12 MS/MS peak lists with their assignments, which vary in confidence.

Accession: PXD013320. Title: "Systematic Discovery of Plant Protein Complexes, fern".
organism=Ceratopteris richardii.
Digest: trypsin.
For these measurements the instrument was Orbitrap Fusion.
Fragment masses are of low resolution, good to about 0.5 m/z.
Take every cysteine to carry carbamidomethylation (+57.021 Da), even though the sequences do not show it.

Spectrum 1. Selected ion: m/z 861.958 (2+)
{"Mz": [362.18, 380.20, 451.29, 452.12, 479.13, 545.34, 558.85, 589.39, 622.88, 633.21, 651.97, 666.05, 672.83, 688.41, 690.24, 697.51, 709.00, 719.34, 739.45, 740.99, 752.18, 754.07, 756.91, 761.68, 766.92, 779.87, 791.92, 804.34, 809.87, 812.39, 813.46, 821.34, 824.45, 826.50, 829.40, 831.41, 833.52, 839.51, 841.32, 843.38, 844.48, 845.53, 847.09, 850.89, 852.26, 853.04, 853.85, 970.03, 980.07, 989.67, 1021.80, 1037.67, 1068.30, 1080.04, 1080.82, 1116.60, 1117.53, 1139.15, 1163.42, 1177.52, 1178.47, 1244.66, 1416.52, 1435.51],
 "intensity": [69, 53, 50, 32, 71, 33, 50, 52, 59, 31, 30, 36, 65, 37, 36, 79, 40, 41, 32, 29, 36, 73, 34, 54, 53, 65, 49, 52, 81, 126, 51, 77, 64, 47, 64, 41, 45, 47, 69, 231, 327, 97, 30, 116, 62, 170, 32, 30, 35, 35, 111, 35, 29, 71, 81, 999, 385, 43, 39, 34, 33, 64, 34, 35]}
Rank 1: YSEVKPALTNMVTAAK
Confidence in the match: 0.90
Identified fragments: 1116.60 [y11] | 1244.66 [y12] | 380.20 [b3] | 479.13 [b4] | 989.67 [b9] | 362.18 [b3-H2O] | 589.39 [b5-H2O] | 451.29 [a4] | 853.04 [precursor-H2O^2] | 1117.53 [y11 iso1]

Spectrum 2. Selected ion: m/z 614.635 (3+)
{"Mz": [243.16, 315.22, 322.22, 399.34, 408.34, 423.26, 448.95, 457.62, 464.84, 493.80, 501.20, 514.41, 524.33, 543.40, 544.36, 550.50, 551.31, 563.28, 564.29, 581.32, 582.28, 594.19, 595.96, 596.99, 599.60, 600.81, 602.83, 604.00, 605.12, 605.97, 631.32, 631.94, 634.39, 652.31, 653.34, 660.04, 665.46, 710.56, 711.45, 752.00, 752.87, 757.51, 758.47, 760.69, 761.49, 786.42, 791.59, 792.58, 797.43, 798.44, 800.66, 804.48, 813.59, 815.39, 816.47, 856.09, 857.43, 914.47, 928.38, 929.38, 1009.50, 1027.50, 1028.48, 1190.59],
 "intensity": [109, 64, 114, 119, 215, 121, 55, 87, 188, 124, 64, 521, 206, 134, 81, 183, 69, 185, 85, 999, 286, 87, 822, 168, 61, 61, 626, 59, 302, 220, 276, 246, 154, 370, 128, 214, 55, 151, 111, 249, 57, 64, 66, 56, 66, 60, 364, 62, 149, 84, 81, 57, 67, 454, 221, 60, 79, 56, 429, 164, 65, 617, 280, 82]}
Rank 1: IEEELGDAAVYAGTTFR
Confidence in the match: 0.99
Identified fragments: 322.22 [y2] | 423.26 [y3] | 524.33 [y4] | 581.32 [y5] | 652.31 [y6] | 815.39 [y7] | 408.34 [y7^2] | 914.47 [y8] | 457.62 [y8^2] | 800.66 [y15^2] | 243.16 [b2] | 501.20 [b4] | 786.42 [b7] | 857.43 [b8] | 928.38 [b9] | 464.84 [b9^2] | 1027.50 [b10] | 514.41 [b10^2] | 1190.59 [b11] | 595.96 [b11^2] | 631.32 [b12^2] | 660.04 [b13^2] | 710.56 [b14^2] | 563.28 [y5-H2O] | 634.39 [y6-H2O] | 797.43 [y7-H2O] | 791.59 [y15-H2O^2] | 856.09 [y16-H2O^2] | 1009.50 [b10-H2O] | 752.00 [b15-H2O^2] | 582.28 [y5 iso1] | 798.44 [y7-H2O iso1] | 816.47 [y7 iso1] | 929.38 [b9 iso1] | 1028.48 [b10 iso1]

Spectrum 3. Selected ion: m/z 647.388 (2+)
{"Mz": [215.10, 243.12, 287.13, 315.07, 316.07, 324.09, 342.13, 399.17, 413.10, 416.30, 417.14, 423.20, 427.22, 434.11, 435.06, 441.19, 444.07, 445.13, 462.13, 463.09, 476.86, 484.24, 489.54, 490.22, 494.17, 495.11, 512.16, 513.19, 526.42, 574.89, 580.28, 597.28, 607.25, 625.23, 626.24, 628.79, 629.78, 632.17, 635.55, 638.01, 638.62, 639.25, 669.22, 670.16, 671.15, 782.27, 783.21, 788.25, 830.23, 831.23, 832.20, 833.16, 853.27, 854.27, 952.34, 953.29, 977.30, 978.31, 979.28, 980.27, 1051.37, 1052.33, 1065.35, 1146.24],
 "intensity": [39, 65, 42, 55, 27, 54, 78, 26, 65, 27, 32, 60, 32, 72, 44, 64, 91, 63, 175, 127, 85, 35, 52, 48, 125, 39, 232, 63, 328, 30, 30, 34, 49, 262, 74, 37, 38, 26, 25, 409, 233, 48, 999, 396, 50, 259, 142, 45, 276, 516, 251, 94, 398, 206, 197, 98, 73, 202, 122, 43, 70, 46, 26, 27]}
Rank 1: EIVVAIPLFHR
Confidence in the match: 0.99
Identified fragments: 669.22 [y5] | 782.27 [y6] | 853.27 [y7] | 427.22 [y7^2] | 952.34 [y8] | 476.86 [y8^2] | 1051.37 [y9] | 526.42 [y9^2] | 243.12 [b2] | 342.13 [b3] | 512.16 [b5] | 625.23 [b6] | 324.09 [b3-H2O] | 423.20 [b4-H2O] | 494.17 [b5-H2O] | 607.25 [b6-H2O] | 215.10 [a2] | 413.10 [a4] | 597.28 [a6] | 638.01 [precursor-H2O^2] | 495.11 [b5-H2O iso1] | 513.19 [b5 iso1] | 626.24 [b6 iso1] | 670.16 [y5 iso1] | 783.21 [y6 iso1] | 854.27 [y7 iso1] | 953.29 [y8 iso1] | 1052.33 [y9 iso1]

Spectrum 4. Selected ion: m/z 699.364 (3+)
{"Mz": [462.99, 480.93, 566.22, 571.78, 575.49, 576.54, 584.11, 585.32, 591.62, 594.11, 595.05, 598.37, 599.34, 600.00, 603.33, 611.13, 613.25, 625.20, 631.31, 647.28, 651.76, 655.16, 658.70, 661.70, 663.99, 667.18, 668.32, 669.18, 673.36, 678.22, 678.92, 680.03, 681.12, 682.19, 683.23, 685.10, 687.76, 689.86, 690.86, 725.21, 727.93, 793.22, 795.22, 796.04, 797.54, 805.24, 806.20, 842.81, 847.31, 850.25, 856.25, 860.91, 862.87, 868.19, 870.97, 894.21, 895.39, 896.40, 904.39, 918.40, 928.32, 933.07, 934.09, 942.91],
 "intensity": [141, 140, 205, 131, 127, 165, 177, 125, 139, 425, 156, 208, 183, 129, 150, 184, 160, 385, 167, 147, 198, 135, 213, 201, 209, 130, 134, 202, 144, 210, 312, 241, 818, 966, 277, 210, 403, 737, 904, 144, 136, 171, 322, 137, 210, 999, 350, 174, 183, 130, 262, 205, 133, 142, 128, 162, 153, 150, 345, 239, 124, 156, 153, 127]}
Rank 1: HLTAAGEPFLLVEASDGVGGR
Confidence in the match: 0.90
Identified fragments: 647.28 [y7] | 847.31 [y9] | 625.20 [b12^2] | 689.86 [b13^2] | 904.39 [b18^2] | 933.07 [b19^2]

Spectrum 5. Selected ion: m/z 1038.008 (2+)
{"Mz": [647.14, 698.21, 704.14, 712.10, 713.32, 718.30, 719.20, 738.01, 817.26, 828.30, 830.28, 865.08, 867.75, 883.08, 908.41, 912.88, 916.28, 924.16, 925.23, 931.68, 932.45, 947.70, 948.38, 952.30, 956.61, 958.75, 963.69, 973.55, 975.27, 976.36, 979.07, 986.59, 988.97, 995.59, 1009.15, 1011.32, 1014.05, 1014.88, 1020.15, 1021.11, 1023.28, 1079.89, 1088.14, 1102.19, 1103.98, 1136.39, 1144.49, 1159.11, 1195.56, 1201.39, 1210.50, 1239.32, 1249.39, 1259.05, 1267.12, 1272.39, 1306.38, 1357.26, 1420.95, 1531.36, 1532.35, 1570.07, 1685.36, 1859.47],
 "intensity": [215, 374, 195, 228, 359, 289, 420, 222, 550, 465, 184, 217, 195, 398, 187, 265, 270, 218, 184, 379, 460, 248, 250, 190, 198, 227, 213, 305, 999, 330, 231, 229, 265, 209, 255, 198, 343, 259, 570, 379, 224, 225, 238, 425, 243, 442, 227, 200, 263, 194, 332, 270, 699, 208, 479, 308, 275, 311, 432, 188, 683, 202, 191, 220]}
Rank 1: VGSSNVEEEVEVVASAVDQK
Confidence in the match: 0.90
Identified fragments: 647.14 [y6] | 718.30 [y7] | 817.26 [y8] | 916.28 [y9] | 1144.49 [y11]

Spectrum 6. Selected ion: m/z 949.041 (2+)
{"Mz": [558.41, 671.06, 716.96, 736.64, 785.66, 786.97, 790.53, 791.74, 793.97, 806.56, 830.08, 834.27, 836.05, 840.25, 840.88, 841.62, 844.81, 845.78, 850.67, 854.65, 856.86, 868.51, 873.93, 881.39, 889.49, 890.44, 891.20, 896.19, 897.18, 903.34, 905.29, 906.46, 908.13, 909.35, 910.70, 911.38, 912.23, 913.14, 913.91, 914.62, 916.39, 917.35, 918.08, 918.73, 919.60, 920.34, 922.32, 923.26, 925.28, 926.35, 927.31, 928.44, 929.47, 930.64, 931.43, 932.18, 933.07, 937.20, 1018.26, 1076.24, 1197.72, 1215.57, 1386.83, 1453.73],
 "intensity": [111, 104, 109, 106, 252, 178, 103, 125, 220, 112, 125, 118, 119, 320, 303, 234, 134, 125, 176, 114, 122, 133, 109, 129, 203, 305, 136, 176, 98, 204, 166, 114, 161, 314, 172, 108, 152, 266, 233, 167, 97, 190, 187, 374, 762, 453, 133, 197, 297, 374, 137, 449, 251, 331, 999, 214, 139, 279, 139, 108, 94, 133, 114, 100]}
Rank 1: EGLLVGISSGAAAAAAIQVAK
Confidence in the match: 0.45
Runners-up: EGILVGISSGAAAAAAIQVAK, 0.45
Mass alone cannot separate the I and L versions.
Identified fragments, assuming the first: 558.41 [y5] | 1215.57 [y14] | 1197.72 [b14]

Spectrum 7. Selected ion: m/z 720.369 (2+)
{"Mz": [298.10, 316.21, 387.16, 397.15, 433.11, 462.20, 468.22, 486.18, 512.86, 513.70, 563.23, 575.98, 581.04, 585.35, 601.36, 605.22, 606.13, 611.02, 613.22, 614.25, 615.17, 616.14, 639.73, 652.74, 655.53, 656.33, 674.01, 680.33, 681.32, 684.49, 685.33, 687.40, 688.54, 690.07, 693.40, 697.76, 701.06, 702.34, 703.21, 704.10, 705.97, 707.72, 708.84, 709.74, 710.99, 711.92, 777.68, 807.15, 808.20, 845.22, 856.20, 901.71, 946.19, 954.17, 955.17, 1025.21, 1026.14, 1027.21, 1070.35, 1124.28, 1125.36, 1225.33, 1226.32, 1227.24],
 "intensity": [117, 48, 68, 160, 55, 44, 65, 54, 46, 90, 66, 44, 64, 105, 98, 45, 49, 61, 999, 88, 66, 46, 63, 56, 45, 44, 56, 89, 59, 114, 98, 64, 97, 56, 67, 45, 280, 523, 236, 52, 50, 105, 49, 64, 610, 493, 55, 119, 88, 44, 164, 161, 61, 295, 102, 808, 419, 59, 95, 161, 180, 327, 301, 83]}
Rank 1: TITVAM[+15.9949]DETTTLK
Confidence in the match: 0.99
Identified fragments: 462.20 [y4] | 563.23 [y5] | 807.15 [y7] | 954.17 [y8] | 1025.21 [y9] | 1124.28 [y10] | 1225.33 [y11] | 613.22 [y11^2] | 486.18 [b5] | 298.10 [b3-H2O] | 397.15 [b4-H2O] | 387.16 [a4] | 710.99 [precursor-H2O^2] | 955.17 [y8 iso1] | 1026.14 [y9 iso1] | 1226.32 [y11 iso1]

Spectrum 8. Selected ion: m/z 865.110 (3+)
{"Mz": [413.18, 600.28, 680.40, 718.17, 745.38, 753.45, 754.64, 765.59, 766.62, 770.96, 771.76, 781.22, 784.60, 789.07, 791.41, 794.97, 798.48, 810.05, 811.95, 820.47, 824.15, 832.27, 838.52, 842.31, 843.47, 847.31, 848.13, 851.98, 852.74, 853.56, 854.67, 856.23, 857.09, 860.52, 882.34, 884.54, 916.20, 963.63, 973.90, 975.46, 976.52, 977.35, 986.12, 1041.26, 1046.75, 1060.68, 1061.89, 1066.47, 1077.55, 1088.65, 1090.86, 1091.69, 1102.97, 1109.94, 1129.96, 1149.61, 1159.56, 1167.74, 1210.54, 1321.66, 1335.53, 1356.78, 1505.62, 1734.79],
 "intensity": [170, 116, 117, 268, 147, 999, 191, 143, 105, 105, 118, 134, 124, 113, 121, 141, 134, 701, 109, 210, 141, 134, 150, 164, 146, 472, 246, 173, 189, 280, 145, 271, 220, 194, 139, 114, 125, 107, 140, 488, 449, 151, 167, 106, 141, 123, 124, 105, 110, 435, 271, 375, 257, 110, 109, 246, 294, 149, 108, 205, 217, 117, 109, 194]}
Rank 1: DSPLPQDEPGIGEVALDPIFLGASR
Confidence in the match: 0.90
Identified fragments: 860.52 [y8] | 975.46 [y9] | 1088.65 [y10] | 1159.56 [y11] | 413.18 [b4] | 882.34 [b8] | 1149.61 [b11] | 1335.53 [b13] | 718.17 [b14^2] | 1505.62 [b15] | 810.05 [b16^2] | 916.20 [b18^2] | 1102.97 [b21^2] | 1210.54 [b24^2] | 963.63 [b19-H2O^2] | 753.45 [b15^2 or b7]

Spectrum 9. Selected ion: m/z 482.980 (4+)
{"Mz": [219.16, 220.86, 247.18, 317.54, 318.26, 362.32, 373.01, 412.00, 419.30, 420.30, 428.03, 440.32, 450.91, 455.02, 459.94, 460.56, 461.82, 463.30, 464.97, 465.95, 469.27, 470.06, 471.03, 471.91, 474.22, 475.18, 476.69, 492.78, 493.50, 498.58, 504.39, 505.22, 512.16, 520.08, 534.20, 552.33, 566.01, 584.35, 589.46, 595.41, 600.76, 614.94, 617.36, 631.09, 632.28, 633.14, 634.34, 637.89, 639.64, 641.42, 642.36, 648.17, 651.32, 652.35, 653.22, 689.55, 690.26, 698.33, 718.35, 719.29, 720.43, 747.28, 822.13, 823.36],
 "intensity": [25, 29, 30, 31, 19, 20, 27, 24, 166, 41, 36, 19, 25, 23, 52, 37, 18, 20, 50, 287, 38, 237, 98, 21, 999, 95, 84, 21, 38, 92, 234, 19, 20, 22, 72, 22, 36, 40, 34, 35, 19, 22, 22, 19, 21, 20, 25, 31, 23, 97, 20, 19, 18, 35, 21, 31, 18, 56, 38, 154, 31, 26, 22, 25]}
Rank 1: KYDLNFKEENNDGSQK
Confidence in the match: 0.99
Identified fragments: 419.30 [y4] | 534.20 [y5] | 634.34 [b5] | 641.42 [b10^2] | 465.95 [b11^3] | 504.39 [b12^3] | 420.30 [y4 iso1]

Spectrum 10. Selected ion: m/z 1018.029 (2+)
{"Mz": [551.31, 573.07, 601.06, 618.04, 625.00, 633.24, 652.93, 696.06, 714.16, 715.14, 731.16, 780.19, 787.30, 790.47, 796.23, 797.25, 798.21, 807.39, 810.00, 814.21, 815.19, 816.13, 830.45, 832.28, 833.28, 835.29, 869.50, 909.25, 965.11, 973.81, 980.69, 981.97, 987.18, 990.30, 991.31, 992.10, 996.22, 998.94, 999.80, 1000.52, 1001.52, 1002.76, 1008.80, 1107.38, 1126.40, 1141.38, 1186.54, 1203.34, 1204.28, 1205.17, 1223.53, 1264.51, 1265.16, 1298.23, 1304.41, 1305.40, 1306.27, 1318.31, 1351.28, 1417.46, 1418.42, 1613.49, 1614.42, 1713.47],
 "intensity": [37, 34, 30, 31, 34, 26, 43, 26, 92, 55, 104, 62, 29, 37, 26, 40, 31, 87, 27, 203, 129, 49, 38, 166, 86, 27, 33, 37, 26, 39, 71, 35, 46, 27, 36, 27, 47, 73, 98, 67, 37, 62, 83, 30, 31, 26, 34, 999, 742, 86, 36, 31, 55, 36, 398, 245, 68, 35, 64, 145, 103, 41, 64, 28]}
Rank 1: YSGNPVLTPPTGILSTDFR
Confidence in the match: 0.90
Identified fragments: 625.00 [y5] | 1203.34 [y11] | 1304.41 [y12] | 1417.46 [y13] | 807.39 [y15^2] | 618.04 [b6] | 731.16 [b7] | 832.28 [b8] | 1713.47 [b17] | 991.31 [y9-H2O] | 601.06 [b6-NH3] | 714.16 [b7-NH3] | 814.21 [b8-H2O] | 1008.80 [precursor-H2O^2] | 715.14 [b7-NH3 iso1] | 833.28 [b8 iso1] | 1204.28 [y11 iso1] | 1305.40 [y12 iso1] | 1418.42 [y13 iso1]

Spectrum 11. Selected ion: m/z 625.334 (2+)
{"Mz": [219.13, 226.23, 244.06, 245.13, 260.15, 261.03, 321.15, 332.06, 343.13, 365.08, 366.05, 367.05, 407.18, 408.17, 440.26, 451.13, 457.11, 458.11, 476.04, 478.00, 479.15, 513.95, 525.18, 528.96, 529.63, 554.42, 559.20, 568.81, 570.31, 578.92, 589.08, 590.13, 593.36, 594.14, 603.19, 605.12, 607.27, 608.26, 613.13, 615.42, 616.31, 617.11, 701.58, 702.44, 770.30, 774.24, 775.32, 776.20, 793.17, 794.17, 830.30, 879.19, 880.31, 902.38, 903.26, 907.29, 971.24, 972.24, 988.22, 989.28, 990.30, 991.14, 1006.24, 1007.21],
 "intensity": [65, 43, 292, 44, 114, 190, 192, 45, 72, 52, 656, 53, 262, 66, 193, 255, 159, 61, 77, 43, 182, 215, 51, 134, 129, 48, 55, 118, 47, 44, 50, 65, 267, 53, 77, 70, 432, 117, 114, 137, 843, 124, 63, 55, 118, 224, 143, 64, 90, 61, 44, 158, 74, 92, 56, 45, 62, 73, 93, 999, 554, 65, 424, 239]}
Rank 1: LM[+15.9949]SQFGINVPK
Confidence in the match: 0.99
Identified fragments: 244.06 [y2] | 343.13 [y3] | 457.11 [y4] | 570.31 [y5] | 774.24 [y7] | 902.38 [y8] | 989.28 [y9] | 568.81 [y10^2] | 261.03 [b2] | 476.04 [b4] | 793.17 [b7] | 907.29 [b8] | 1006.24 [b9] | 971.24 [y9-H2O] | 605.12 [b5-H2O] | 988.22 [b9-H2O] | 616.31 [precursor-H2O^2] | 775.32 [y7 iso1] | 903.26 [y8 iso1] | 990.30 [y9 iso1] | 1007.21 [b9 iso1]

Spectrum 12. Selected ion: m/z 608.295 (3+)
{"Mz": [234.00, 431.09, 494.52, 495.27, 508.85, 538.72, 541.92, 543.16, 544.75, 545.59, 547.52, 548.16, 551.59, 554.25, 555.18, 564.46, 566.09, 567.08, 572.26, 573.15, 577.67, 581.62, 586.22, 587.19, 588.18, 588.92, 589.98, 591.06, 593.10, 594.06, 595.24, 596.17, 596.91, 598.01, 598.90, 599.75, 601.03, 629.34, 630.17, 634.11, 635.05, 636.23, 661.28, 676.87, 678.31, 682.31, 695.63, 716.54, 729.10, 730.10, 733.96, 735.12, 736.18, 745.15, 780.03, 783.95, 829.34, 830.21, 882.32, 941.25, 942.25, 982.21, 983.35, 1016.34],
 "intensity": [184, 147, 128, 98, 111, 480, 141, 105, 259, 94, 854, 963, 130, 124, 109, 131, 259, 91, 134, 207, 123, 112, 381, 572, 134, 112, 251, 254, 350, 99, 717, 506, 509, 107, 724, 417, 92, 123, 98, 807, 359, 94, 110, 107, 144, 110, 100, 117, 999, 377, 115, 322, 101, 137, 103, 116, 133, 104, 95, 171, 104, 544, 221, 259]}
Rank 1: THVDIYPDFTPDFGAK
Confidence in the match: 0.90
Identified fragments: 634.11 [y6] | 735.12 [y7] | 882.32 [y8] | 547.52 [y10^2] | 629.34 [y11^2] | 566.09 [b5] | 729.10 [b6] | 941.25 [b8] | 544.75 [b9^2] | 595.24 [b10^2] | 586.22 [b10-H2O^2] | 567.08 [b5 iso1] | 635.05 [y6 iso1] | 730.10 [b6 iso1] | 736.18 [y7 iso1] | 942.25 [b8 iso1]